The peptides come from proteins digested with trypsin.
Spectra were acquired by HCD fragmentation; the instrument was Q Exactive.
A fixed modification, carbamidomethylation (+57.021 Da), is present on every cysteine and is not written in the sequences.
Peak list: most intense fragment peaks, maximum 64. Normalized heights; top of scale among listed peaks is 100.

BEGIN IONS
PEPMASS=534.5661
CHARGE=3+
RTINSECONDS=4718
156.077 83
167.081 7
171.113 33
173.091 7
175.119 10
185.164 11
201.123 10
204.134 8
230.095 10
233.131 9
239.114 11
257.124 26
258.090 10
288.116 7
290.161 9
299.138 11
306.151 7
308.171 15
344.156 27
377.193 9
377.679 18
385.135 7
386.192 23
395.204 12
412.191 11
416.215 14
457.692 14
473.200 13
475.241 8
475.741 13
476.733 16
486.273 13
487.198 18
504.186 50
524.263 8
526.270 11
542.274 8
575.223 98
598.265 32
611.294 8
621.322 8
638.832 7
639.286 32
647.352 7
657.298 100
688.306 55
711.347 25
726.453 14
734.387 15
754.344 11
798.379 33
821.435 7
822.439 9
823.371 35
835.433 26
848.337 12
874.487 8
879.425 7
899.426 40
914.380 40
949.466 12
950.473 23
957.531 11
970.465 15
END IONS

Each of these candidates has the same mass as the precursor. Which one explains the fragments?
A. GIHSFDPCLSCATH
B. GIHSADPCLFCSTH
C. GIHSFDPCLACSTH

C, GIHSFDPCLACSTH. Matched b and y ion counts: 16 for A, 7 for B and 18 for C.

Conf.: near certain
Interpreted peaks: 657.298 -> b6, 575.223 -> y5, 156.077 -> y1, 688.306 -> y6, 504.186 -> y4, 914.380 -> b8, 171.113 -> b2, 639.286 -> b6-H2O, 344.156 -> y3, 257.124 -> y2, 377.679 -> b7++, 308.171 -> b3, 457.692 -> b8++, 473.200 -> y8++, 848.337 -> y7, 395.204 -> b4, 754.344 -> b7, 239.114 -> y2-H2O, 230.095 -> internal-PC-CO, 258.090 -> internal-PC, 377.193 -> b4-H2O, 290.161 -> b3-H2O, 542.274 -> b5, 524.263 -> b5-H2O, 288.116 -> y5++